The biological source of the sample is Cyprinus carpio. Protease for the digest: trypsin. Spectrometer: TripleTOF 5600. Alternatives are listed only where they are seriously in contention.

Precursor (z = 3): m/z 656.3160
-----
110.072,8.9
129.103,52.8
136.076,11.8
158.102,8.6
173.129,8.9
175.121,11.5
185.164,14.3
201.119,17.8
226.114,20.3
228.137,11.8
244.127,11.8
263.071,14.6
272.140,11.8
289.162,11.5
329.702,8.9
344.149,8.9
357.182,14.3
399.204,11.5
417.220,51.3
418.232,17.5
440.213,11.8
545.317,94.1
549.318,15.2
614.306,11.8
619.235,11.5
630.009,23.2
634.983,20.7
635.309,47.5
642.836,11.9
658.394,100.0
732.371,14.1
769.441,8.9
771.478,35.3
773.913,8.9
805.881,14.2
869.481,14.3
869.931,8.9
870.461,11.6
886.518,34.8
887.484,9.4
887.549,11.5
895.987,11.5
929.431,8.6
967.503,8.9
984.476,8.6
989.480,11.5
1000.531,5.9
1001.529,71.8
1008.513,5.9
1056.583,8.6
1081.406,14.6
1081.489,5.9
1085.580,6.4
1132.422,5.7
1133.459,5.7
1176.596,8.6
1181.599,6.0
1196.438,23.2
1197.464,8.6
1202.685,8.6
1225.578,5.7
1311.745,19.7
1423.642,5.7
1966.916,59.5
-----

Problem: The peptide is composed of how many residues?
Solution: Number of residues: 16.

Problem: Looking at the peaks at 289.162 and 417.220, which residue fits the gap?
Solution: A gap of 128.058 fits glutamine (Q), residue mass 128.059.

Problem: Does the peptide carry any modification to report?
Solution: Yes. Reportable: acetylation on the N-terminus, oxidation on M4 and oxidation on M6.

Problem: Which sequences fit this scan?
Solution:
1. (+42.01)-ADKM(+15.99)DM(+15.99)SLDDIIKQNR [99%]

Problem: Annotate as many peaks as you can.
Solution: 175.12 y1, 244.13 int(DK), 263.07 int(M(+15.99)D), 272.14 y2-NH3, 289.16 y2, 329.70 y5^2, 357.18 b3, 417.22 y3, 440.21 b4-CH4SO, 545.32 y4, 619.24 b5, 634.98 parent-CH4SO^3, 658.39 y5, 732.37 y12^2, 771.48 y6, 805.88 y13^2, 869.48 y7-NH3, 869.93 y14^2, 886.52 y7, 1001.53 y8, 1081.41 b9, 1196.44 b10, 1966.92 parent

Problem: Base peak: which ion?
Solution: Peak at m/z 658.394, assigned y5: the last 5 residues (IKQNR), charge 1+.